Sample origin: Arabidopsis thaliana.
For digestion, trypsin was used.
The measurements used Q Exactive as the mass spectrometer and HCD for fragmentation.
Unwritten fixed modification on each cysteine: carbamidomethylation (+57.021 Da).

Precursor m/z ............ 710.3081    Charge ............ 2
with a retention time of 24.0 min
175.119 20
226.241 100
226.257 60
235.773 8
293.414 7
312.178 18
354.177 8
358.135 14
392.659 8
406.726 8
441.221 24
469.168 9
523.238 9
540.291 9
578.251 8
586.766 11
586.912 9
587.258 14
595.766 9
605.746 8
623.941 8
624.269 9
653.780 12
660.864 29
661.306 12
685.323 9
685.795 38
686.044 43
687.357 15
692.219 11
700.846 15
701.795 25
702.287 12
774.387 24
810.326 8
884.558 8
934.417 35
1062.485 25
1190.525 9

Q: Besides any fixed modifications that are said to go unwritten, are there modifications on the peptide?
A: None.

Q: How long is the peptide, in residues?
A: Number of residues: 11.

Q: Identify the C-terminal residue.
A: Arginine, R.

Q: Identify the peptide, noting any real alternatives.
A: NDQQCSFVEHR [confident]

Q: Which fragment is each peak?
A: y7 (934.42), y8 (1062.49), p-NH3++ (701.80), y3 (441.22), y6 (774.39), y1 (175.12), y2 (312.18), y5 (687.36), y9-NH3++ (587.26), b3 (358.14), y9-H2O++ (586.77), y9++ (595.77), y9 (1190.53), y4 (540.29), b4-NH3 (469.17)

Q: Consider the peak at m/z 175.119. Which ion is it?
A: m/z: 175.119 | Ion: y1 | Description: the last residue (R), charge 1+

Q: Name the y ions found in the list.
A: y1, y2, y3, y4, y5, y6, y7, y8 and y9.

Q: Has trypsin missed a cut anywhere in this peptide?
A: It has none.